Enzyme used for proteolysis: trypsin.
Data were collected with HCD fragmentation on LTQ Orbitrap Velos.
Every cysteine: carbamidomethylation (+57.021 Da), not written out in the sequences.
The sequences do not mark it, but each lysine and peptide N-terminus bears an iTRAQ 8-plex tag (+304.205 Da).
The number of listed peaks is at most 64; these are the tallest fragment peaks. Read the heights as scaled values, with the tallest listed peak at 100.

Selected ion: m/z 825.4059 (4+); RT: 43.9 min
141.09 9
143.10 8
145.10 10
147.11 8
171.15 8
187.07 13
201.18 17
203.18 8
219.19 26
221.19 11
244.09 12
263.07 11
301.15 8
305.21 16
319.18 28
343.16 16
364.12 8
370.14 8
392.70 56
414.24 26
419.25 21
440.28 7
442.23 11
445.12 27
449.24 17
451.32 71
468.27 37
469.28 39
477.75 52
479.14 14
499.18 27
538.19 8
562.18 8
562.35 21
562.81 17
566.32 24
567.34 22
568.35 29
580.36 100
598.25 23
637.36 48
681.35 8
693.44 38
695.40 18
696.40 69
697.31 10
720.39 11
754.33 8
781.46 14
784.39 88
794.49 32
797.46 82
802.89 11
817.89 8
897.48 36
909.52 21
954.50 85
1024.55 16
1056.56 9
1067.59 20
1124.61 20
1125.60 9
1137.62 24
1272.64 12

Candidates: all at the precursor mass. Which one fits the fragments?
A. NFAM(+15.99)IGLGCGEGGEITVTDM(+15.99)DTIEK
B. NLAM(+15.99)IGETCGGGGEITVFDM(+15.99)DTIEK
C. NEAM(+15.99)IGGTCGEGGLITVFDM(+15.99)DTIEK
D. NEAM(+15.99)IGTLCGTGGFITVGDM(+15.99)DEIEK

Best fit: A

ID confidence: 99%
Matched peaks: y2 (580.36); b4 (784.39); b6 (954.50); y1 (451.32); b3 (637.36); y3 (693.44); b5 (897.48); y4 (794.49); b2 (566.32); y5 (909.52); y2-H2O (562.35); b1 (419.25); b7 (1067.59); b8 (1124.61); tag ion (305.21); internal TDM(+15.99)D (479.14); internal GE (187.07); internal GEG (244.09); y8 (1272.64); b4-CH4SO (720.39); internal DM(+15.99) (263.07); y6 (1056.56); b8 isotope (1125.60); internal TDM(+15.99) (364.12)